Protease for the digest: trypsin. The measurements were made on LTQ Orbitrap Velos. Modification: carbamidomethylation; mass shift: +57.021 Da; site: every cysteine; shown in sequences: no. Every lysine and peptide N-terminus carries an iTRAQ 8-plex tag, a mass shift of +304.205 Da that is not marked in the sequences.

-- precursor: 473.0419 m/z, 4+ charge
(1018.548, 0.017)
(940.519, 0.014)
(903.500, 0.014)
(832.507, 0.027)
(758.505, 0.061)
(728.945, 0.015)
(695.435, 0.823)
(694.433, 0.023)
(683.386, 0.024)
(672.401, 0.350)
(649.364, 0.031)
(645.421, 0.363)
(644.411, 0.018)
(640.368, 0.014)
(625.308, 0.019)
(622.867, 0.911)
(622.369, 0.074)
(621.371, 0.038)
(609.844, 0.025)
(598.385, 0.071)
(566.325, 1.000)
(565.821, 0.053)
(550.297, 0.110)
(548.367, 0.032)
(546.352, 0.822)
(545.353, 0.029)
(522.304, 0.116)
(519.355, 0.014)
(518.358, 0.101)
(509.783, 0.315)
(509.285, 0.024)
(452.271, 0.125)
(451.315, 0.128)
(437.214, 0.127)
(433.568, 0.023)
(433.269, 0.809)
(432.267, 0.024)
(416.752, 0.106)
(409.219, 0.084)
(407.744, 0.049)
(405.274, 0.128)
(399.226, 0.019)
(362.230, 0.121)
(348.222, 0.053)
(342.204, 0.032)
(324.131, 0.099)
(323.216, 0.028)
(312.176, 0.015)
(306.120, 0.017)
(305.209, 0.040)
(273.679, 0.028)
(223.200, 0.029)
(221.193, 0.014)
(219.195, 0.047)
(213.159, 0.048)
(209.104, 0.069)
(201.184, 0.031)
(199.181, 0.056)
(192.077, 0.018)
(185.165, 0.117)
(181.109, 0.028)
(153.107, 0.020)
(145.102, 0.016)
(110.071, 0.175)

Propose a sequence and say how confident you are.
GAIVLIDAHPFK (99%)

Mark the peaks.
immonium H 110.071
AH-CO internal 181.109
IV-CO internal 185.165
AH internal 209.104
IV internal 213.159
intact tag 305.209
DAH internal 324.131
LID internal 342.204
y3++ 348.222
b1 362.230
a2 405.274
y4++ 416.752
b2 433.269
IDAH internal 437.214
y1 451.315
y5++ 452.271
y6++ 509.783
a3 518.358
b3 546.352
y7++ 566.325
y2 598.385
y8++ 622.867
b4 645.421
y9++ 672.401
y3 695.435
y10++ 728.945
b5 758.505
y6 1018.548

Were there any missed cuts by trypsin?
No missed sites.

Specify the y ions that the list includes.
y1, y2, y3, y4, y5, y6, y7, y8, y9 and y10.